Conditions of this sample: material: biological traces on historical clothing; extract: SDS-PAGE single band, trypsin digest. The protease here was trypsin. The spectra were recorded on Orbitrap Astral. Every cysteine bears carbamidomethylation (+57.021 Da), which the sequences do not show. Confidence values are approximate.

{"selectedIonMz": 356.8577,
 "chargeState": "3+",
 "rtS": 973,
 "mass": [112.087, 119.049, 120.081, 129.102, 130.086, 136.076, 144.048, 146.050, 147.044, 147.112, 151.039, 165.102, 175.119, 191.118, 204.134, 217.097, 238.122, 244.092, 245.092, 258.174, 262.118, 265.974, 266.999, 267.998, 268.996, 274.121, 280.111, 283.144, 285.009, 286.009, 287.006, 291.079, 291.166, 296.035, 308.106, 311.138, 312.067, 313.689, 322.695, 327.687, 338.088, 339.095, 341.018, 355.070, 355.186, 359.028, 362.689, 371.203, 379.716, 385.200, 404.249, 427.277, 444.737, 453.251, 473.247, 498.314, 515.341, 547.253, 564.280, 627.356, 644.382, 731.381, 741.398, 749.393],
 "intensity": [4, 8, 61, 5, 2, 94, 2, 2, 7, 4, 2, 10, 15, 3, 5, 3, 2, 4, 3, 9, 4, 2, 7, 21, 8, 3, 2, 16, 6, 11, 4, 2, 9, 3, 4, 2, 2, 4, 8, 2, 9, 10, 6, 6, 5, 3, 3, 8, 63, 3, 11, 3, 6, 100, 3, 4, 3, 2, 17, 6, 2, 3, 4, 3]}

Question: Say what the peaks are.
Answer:
m/z 175.119: y1
m/z 515.341: y4
m/z 258.174: y4++
m/z 644.382: y5
m/z 322.695: y5++
m/z 379.716: y6++
m/z 453.251: y7++
m/z 311.138: b2
m/z 427.277: y3-NH3
m/z 498.314: y4-NH3
m/z 627.356: y5-NH3
m/z 313.689: y5-H2O++
m/z 741.398: y6-NH3
m/z 371.203: y6-NH3++
m/z 444.737: y7-NH3++
m/z 283.144: a2
m/z 244.092: internal NE
m/z 262.118: internal FN
m/z 112.087: immonium R-NH3
m/z 120.081: immonium F
m/z 136.076: immonium Y

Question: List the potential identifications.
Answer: YFNEALRR [very high]